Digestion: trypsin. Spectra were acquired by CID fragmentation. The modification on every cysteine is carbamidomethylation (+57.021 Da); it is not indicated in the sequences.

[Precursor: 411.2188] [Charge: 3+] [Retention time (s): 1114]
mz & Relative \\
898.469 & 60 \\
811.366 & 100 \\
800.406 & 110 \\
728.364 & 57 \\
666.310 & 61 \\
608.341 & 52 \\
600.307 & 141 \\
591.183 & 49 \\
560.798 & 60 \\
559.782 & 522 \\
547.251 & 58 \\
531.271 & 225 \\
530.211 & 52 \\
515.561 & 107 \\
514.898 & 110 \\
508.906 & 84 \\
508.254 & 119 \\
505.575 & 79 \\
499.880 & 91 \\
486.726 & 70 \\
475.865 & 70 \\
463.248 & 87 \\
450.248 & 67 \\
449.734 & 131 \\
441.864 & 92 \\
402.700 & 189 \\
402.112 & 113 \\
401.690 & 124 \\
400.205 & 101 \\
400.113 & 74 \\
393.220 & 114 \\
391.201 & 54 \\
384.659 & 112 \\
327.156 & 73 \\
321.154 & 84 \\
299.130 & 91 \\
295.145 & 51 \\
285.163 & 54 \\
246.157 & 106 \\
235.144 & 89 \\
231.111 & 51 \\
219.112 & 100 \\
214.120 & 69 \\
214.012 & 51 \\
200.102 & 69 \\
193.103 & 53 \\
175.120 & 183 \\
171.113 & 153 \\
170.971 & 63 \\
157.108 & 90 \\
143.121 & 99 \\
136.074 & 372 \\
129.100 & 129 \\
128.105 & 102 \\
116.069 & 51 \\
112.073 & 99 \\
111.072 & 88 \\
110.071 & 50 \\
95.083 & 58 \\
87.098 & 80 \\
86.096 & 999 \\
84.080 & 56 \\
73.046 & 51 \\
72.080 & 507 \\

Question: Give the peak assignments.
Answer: 463.248 y5+; 600.307 y6+; 728.364 y7+; 400.205 y8++; 898.469 y9+; 449.734 y9++; 531.271 y10++; 559.782 y11++; 171.113 b2+; 129.100 y1-H2O+; 391.201 y8-H2O++; 200.102 int(AQ); 72.080 imm V; 84.080 imm K-NH3; 86.096 imm L/I; 110.071 imm H; 136.074 imm Y; 87.098 imm L/I isotope

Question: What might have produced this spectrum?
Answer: IGYVAQHASASK (99%)

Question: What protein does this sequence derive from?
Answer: Cobalamin import ATP-binding protein BtuD (znuC, I3R776), residues 99 to 110.